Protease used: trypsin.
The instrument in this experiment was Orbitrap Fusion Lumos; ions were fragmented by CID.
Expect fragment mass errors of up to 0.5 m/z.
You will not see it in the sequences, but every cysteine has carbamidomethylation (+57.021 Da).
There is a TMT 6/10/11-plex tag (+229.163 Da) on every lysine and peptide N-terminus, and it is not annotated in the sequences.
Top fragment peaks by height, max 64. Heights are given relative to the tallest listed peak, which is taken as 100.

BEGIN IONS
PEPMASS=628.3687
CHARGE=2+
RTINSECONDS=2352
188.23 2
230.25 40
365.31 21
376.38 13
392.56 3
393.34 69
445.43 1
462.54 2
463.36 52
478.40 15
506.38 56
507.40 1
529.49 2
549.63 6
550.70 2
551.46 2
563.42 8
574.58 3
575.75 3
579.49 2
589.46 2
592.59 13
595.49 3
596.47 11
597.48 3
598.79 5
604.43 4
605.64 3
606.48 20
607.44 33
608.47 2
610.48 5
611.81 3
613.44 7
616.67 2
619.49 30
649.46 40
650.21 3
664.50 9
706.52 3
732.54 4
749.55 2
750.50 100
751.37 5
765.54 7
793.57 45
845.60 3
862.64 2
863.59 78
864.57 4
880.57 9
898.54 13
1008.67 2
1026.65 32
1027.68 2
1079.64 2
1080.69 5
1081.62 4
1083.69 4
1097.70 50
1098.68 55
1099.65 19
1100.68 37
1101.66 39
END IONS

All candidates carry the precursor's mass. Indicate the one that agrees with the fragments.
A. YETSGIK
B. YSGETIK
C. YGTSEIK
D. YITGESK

Candidate D.

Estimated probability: 99%
What each peak is:
* 376.38 = y(1) +K
* 463.36 = y(2) +S
* 592.59 = y(3) +E
* 649.46 = y(4) +G
* 750.50 = y(5) +T
* 863.59 = y(6) +I
* 393.34 = b(1) +Y
* 506.38 = b(2) +I
* 607.44 = b(3) +T
* 664.50 = b(4) +G
* 793.57 = b(5) +E
* 880.57 = b(6) +S
* 445.43 = y(2)-H2O
* 732.54 = y(5)-H2O
* 845.60 = y(6)-H2O
* 589.46 = b(3)-H2O
* 862.64 = b(6)-H2O
* 365.31 = a(1)
* 478.40 = a(2)
* 579.49 = a(3)
* 765.54 = a(5)
* 619.49 = precursor-H2O++
* 507.40 = b(2) isotope
* 608.47 = b(3) isotope
* 751.37 = y(5) isotope
* 864.57 = y(6) isotope